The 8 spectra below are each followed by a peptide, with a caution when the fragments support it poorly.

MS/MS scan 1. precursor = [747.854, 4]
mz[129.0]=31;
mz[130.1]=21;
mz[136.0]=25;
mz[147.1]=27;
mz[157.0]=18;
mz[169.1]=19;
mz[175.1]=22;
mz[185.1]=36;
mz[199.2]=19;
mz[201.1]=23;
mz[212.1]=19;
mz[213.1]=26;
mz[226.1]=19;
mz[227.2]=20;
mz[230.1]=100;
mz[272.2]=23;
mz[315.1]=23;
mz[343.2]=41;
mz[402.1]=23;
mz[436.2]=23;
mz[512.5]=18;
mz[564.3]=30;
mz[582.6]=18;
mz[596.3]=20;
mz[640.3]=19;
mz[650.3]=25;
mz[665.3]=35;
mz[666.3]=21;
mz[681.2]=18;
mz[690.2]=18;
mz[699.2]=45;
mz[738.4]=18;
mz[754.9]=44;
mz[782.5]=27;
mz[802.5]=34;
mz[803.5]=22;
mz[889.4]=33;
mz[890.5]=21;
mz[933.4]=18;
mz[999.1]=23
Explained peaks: no assignments
Possible identities: not identified

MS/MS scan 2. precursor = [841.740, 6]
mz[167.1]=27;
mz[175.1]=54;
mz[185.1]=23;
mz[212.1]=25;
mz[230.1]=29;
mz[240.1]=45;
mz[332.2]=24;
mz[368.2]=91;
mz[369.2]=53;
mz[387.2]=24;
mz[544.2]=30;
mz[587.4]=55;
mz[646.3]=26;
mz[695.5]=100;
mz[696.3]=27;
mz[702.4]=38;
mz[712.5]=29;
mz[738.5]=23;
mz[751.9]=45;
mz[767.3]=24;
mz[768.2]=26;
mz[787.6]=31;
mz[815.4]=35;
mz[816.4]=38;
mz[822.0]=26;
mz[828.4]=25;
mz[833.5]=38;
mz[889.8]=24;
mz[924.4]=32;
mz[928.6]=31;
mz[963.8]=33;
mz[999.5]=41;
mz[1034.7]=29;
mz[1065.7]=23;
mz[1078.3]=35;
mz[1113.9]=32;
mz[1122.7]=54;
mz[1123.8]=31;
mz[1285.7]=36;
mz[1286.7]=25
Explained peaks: no assignments
Possible identities: no confident match

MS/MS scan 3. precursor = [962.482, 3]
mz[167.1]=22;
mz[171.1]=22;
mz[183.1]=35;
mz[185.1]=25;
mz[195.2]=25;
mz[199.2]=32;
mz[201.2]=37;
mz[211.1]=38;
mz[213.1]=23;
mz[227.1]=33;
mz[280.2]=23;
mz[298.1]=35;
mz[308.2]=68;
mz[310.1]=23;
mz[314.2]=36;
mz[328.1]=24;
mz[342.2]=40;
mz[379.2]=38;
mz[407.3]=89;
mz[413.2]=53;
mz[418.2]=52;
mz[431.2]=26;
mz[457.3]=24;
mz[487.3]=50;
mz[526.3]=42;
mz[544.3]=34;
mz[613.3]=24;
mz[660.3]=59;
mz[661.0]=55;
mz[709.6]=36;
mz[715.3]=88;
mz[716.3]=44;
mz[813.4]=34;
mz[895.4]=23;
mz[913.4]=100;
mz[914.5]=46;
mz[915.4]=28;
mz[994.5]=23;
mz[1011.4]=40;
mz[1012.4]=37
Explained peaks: no assignments
Possible identities: unknown

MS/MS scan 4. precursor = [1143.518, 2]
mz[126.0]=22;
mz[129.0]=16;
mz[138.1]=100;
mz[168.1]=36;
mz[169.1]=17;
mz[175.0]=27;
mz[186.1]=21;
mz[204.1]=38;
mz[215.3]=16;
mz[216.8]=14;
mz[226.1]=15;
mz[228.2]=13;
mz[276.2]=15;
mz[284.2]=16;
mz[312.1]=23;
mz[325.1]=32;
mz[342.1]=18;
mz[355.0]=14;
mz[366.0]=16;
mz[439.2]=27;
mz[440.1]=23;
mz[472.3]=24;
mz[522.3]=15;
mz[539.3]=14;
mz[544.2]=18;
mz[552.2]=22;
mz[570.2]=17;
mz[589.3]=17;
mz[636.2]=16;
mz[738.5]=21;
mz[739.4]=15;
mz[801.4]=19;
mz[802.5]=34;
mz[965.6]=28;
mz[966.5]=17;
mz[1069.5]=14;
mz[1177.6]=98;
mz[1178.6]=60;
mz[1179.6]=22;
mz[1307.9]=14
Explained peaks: no assignments
Possible identities: no confident match

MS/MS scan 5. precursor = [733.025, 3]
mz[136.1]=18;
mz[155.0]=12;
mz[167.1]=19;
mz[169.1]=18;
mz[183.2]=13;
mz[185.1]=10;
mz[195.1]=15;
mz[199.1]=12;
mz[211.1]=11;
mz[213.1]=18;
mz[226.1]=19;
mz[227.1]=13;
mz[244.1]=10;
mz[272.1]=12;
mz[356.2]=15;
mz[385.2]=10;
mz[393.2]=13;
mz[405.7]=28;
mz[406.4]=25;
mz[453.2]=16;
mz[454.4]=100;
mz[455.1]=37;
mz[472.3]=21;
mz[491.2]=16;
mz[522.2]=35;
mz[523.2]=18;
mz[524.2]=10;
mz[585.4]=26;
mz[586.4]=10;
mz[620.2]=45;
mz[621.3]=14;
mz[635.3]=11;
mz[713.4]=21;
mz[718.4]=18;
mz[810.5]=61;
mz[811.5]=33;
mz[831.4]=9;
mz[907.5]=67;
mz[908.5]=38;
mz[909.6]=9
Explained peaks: no assignments
Possible identities: not identified

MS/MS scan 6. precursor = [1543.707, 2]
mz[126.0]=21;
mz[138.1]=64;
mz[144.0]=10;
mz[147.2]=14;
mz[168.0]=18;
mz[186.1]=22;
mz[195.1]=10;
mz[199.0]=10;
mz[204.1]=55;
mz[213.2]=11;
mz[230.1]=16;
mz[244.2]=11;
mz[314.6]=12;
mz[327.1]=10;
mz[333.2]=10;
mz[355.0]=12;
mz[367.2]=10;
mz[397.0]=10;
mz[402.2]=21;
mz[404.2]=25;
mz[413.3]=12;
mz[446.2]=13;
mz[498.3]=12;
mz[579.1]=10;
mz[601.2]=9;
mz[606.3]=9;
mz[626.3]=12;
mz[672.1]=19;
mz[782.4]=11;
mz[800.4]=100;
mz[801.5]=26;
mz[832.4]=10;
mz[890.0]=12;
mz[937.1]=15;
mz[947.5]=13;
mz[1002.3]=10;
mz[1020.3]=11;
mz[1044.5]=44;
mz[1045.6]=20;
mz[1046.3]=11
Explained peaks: no assignments
Possible identities: unassigned

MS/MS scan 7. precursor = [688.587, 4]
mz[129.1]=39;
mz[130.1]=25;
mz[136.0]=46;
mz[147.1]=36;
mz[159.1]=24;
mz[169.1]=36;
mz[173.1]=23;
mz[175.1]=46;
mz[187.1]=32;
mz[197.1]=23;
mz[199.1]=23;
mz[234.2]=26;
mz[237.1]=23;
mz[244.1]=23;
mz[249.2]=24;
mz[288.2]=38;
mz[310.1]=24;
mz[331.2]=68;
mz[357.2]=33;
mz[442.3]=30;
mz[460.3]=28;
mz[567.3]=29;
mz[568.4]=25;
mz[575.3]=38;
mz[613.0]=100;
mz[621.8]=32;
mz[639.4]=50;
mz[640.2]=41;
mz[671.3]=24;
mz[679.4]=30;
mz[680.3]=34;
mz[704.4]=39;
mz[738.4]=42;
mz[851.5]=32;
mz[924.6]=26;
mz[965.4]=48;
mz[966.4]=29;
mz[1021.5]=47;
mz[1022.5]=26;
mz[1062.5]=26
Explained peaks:
147.1 → y1 +K
234.2 → y2 +S
331.2 → y3 +P
460.3 → y4 +E
575.3 → y5 +D
288.2 → y5²⁺
704.4 → y6 +E
851.5 → y7 +F
965.4 → y8 +N
639.4 → y17³⁺
357.2 → b3 +VTR
1062.5 → b9
129.1 → y1-H2O
442.3 → y4-H2O
173.1 → a2
738.4 → b7-H3PO4 or b14-H3PO4²⁺
966.4 → y8 M+1
Possible identities: {"VTRPNTS[Phospho]PEKPVSVTINFEDEPSK": "leaning, 70%", "VTRPNT[Phospho]SPEKPVSVTINFEDEPSK": "doubtful, 25%"}
These differ only in where the modification sits.

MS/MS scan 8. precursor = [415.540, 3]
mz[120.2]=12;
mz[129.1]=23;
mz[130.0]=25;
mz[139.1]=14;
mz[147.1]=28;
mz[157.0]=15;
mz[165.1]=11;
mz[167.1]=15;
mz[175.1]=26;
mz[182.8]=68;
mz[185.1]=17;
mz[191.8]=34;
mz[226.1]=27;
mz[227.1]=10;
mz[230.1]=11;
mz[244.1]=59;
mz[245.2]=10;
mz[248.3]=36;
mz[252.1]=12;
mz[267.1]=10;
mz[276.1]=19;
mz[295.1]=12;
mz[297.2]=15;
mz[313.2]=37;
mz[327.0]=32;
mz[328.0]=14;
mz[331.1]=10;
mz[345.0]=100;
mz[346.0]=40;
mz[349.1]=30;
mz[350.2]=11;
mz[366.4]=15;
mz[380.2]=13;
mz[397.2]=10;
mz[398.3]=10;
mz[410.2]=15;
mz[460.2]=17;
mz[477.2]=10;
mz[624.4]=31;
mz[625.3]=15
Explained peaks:
147.1 → y1 +K
248.3 → y2 +T
349.1 → y3 +T
477.2 → y4 +Q
624.4 → y5 +F
244.1 → b2 +RS
130.0 → y1-NH3
226.1 → b2-H2O
157.0 → b3-H3PO4²⁺
410.2 → b4-H3PO4
129.1 → a1 or y1-H2O
313.2 → b3-H3PO4 or y5²⁺
120.2 → imm. F
625.3 → y5 M+1
Possible identities: {"RSS[Phospho]PIFQTTK": "fairly confident, 95%", "RS[Phospho]SPIFQTTK": "doubtful, 5%"}
These differ only in where the modification sits.

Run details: Sample: Mus musculus. The mass spectrometer was Orbitrap Fusion Lumos. The fragment scans are low resolution (about ±0.5 m/z).